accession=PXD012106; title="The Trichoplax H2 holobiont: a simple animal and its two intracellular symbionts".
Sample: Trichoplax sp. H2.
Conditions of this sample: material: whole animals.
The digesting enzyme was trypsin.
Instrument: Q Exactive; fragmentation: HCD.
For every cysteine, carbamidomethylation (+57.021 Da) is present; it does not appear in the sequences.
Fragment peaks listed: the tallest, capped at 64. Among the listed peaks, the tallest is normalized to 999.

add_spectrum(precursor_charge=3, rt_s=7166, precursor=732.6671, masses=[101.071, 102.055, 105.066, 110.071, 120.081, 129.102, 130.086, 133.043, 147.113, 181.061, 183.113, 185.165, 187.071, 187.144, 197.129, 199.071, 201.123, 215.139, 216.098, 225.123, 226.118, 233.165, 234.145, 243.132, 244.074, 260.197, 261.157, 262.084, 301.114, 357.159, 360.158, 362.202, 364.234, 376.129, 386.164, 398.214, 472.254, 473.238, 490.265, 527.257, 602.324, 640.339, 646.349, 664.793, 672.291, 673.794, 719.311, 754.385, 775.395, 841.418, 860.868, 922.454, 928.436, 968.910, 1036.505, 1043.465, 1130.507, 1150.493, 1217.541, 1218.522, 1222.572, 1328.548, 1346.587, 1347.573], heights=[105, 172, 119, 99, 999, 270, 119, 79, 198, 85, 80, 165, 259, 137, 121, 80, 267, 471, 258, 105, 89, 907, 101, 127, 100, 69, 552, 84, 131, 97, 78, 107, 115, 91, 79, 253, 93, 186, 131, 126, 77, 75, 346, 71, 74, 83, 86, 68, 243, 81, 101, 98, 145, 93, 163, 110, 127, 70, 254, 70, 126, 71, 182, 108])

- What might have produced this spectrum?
  LFSQCTIESSDSSNLEHNK
Est. probability: 0.99

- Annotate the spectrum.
  101.071: Imm-Q
102.055: Imm-E
110.071: Imm-H
120.081: Imm-F
129.102: y1-H2O
130.086: y1-NH3
133.043: Imm-C(cam)
147.113: y1
187.144: int. TI-CO
197.129: int. TI-H2O
215.139: int. TI
216.098: int. SQ
225.123: int. IE-H2O
233.165: a2
243.132: int. IE
244.074: int. CT-H2O
261.157: b2
262.084: int. CT
376.129: int. SQC
398.214: y3
527.257: y4
640.339: y5
664.793: y12-H2O++
673.794: y12++
719.311: b6-H2O
754.385: y6
841.418: y7
860.868: y15++
928.436: y8
1043.465: y9
1130.507: y10
1217.541: y11
1328.548: y12-H2O
1346.587: y12

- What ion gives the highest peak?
  The ion at m/z 120.081 is Imm-F, corresponding to the immonium ion of phenylalanine.

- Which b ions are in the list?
  b2.